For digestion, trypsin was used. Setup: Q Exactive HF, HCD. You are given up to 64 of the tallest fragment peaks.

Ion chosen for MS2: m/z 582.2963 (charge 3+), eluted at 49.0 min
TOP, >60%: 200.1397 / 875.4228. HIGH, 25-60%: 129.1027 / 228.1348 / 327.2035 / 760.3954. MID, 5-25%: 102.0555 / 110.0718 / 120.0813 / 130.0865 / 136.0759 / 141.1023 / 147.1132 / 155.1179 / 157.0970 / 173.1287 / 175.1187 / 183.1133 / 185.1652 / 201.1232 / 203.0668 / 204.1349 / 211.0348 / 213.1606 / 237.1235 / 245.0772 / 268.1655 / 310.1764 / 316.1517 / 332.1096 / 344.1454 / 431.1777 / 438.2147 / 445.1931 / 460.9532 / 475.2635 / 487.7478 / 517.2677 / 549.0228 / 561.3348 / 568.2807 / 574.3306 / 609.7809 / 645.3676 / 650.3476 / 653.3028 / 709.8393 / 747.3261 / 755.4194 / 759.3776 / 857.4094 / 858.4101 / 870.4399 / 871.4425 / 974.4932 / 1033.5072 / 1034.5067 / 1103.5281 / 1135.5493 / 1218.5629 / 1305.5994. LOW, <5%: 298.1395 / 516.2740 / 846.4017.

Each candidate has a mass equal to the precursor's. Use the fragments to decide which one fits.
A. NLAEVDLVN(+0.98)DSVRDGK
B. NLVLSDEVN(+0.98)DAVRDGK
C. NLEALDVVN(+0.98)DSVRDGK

NLVLSDEVN(+0.98)DAVRDGK, choice B.

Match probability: 0.99
Peak assignments: y1 +K at 147.1132, y2 +G at 204.1349, y4 +RD at 475.2635, y5 +V at 574.3306, y6 +A at 645.3676, y7 +D at 760.3954, y8 +N(+0.98) at 875.4228, y8++ at 438.2147, y9 +V at 974.4932, y9++ at 487.7478, y10 +E at 1103.5281, y11 +D at 1218.5629, y11++ at 609.7809, y12 +S at 1305.5994, y12++ at 653.3028, y13++ +L at 709.8393, y14++ +V at 759.3776, b2 +NL at 228.1348, b3 +V at 327.2035, y1-H2O at 129.1027, y1-NH3 at 130.0865, y8-H2O at 857.4094, b3-NH3 at 310.1764, a2 at 200.1397, internal-LS-CO at 173.1287, internal-LS-H2O at 183.1133, internal-LV-CO at 185.1652, internal-LS at 201.1232, internal-SD at 203.0668, internal-LV at 213.1606, internal-DE at 245.0772, internal-LSD-H2O at 298.1395, internal-LSD at 316.1517, internal-SDE at 332.1096, internal-DEV at 344.1454, internal-SDEV at 431.1777, internal-LSDE at 445.1931, immonium E at 102.0555